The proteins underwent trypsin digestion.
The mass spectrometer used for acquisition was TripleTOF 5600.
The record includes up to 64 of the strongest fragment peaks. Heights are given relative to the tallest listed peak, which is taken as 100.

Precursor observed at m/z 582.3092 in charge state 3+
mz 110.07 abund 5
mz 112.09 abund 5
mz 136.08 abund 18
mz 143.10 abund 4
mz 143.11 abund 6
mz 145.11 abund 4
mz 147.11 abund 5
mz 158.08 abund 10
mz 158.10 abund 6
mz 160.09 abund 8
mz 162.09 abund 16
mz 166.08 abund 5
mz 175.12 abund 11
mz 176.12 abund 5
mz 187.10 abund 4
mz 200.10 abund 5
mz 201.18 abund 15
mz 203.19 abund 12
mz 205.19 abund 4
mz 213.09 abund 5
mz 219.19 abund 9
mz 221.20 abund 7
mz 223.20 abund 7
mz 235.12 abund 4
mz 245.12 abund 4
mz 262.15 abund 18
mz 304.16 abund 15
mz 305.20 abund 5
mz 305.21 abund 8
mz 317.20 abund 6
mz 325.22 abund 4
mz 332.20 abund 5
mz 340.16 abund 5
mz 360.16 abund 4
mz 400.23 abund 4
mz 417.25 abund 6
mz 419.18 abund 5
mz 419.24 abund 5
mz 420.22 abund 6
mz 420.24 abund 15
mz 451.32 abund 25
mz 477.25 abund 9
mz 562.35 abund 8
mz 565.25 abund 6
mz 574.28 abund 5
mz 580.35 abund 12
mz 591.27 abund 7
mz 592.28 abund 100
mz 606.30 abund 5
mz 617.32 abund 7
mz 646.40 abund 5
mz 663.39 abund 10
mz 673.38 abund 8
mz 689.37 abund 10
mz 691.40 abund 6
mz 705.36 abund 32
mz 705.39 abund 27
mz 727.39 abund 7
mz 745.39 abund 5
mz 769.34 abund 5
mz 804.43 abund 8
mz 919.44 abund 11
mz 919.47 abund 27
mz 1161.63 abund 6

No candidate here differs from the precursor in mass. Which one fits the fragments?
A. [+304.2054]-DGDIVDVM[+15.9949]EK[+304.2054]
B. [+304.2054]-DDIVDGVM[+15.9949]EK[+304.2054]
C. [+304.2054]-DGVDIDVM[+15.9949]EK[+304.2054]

Option A, [+304.2054]-DGDIVDVM[+15.9949]EK[+304.2054].

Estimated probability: 99%
Matched peaks: b1 at 420.24, y1 at 451.32, b2 at 477.25, y2-H2O at 562.35, b3-H2O at 574.28, y2 at 580.35, b3 at 592.28, y3-CH4SO at 663.39, b4 at 705.36, y3 at 727.39, b5 at 804.43, b6 at 919.47